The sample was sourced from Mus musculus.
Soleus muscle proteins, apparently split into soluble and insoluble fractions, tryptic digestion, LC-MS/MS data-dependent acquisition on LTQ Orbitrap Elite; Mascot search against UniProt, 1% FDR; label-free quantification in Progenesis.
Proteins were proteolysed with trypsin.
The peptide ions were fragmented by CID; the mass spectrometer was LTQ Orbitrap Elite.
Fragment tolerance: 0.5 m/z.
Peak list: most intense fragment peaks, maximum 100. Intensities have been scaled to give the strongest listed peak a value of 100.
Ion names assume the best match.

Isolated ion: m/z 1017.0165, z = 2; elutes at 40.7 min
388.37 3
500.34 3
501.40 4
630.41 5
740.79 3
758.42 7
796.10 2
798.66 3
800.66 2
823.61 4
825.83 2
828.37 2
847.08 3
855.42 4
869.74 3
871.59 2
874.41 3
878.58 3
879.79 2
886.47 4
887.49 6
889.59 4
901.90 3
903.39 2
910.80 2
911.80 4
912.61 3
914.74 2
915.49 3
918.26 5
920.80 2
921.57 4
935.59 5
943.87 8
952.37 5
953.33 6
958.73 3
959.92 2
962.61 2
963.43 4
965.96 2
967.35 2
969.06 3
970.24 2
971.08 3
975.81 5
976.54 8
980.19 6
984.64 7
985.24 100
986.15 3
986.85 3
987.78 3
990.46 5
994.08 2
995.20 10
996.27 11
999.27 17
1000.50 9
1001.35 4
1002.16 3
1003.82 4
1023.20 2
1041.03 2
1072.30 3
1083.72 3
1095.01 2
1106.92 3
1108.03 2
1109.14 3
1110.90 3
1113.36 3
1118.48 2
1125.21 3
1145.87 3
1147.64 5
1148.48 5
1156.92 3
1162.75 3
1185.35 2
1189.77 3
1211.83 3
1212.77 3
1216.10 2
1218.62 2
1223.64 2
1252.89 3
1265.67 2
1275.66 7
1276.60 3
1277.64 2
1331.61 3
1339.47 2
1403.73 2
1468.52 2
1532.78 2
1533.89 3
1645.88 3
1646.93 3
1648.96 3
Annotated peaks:
388.37: y3 +QLK
501.40: y4 +I
630.41: y5 +E
871.59: y7 +IQ
1147.64: y9 +M(+15.99)E
1533.89: y12 +EEK
1648.96: y13 +D
500.34: b4
886.47: b7 +EEK
1403.73: b11
1532.78: b12 +E
1645.88: b13 +I
943.87: b15^2 or y15-H2O^2
1646.93: b13 isotope
Potential peptides:
  (+57.02)-AQKDEEKM(+15.99)EIQEIQLK: medium
  AQK(+57.02)DEEKM(+15.99)EIQEIQLK: very low
The doubt is over which residue is modified.
Source protein: Tropomyosin alpha-1 chain (Tpm1, P58771) | Residues: 134-149 | Neutral mass: 2032.018 Da